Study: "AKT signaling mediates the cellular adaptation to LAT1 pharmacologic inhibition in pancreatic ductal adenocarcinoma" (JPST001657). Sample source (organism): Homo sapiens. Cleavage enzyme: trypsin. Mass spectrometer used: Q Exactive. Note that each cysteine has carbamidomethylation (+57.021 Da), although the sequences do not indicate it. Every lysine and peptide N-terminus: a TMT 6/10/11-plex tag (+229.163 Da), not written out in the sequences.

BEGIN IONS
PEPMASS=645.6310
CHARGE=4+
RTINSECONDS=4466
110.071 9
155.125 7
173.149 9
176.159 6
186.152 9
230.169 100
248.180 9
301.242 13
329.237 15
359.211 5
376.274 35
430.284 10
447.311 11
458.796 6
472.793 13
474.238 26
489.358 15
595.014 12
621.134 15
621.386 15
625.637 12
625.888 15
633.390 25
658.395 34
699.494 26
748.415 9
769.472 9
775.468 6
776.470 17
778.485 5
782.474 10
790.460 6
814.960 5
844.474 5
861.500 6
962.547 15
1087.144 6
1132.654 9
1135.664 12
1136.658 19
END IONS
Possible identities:
- EDLKPWEKS[Phospho]PILK: confident
Elemental formula: C106[13C]16H200N21[15N]4O32P | Cleavages seen: 6 of 12 | Measured neutral mass: 2578.495 Da
What each peak is: 376.274 [y1] | 489.358 [y2] | 699.494 [y4] | 359.211 [b1] | 474.238 [b2] | 472.793 [b4++] | 769.472 [y9-H3PO4++] | 621.134 [precursor-H3PO4++++] | 230.169 [cleaved tag] | 621.386 [precursor-H3PO4++++ 13C]